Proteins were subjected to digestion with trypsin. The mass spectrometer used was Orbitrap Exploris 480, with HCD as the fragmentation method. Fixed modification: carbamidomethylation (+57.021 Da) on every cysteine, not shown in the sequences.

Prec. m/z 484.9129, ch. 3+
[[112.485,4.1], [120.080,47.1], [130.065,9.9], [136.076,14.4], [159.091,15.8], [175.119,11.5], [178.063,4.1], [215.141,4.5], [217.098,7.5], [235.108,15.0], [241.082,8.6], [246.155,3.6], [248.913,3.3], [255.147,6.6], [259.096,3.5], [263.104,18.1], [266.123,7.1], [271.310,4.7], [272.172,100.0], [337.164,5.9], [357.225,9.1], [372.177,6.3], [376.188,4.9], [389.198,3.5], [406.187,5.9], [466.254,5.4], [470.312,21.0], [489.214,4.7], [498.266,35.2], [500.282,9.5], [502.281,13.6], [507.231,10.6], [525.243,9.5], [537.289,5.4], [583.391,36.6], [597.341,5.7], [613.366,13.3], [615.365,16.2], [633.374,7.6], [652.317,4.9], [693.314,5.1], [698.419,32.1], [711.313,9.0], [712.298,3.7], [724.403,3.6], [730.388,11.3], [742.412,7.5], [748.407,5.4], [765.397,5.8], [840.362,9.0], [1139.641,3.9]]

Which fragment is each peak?
y1 +R (175.119) | y2 +P (272.172) | y4 +LD (500.282) | y5 +L (613.366) | y6 +E (742.412) | b3 +GHA (266.123) | b4 +A (337.164) | b6 +ST (525.243) | b7 +W (711.313) | b8 +E (840.362) | y2-NH3 (255.147) | y6-H2O (724.403) | b5-H2O (406.187) | b6-H2O (507.231) | b7-H2O (693.314) | Imm-W (159.091)

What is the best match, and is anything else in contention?
GHAASTWELLDPR
Probability correct: 99%

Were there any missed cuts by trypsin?
No missed cleavages.

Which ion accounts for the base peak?
m/z 272.172 is labelled y2, which refers to the last 2 residues (PR), charge 1+.

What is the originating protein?
RCG43187, isoform CRA_b (rCG_43187, A6IWP4), residues 365 to 377; it is shared, with other genes numbering 1.

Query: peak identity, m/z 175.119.
Ion y1 is the peak at m/z 175.119: the last residue (R), charge 1+.